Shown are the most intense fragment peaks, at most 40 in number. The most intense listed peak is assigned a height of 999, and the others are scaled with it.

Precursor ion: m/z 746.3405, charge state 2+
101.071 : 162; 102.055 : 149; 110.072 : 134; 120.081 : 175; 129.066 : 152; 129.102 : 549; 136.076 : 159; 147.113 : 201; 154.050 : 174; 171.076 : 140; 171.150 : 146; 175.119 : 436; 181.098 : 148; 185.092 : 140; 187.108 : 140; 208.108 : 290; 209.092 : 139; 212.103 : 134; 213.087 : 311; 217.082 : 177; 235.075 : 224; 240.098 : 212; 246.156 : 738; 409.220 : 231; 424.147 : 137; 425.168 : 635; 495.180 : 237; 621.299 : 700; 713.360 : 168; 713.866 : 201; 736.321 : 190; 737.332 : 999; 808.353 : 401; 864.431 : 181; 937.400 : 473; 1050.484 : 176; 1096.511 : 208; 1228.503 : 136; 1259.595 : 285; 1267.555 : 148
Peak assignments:
ion	m/z
y2+	246.156
b4-NH3+	425.168
y8+	937.400
y1+	175.119
y7+	808.353
b2-H2O+	208.108
internal TD	217.082
y9+	1050.484
imm F	120.081
a1+	101.071
imm E	102.055
b2-NH3+	209.092
b11-H2O+	1228.503
Peptide: QPTDIEADNFDAR [firm]
PTMs: none; Chemical formula: C62H94N18O25; Calculated monoisotopic mass: 1490.6638 Da; Share of listed intensity explained: 38%; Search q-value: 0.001; Source protein: Iron-sulfur cluster biosynthesis family (D9Q98_009269, A0A9D4TP45); Taxon: Chlorella vulgaris; Order not shown by the fragments: Q1-D4, A7-D11

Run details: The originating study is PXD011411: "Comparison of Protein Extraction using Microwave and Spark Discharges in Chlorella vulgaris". Organism of origin: Chlorella vulgaris. Experimental condition: material: whole cells; treatment: spark discharge; extract: pellet; time: directly processed. The sample was digested using trypsin. Peptides were fragmented with HCD and the spectra were recorded on Q Exactive.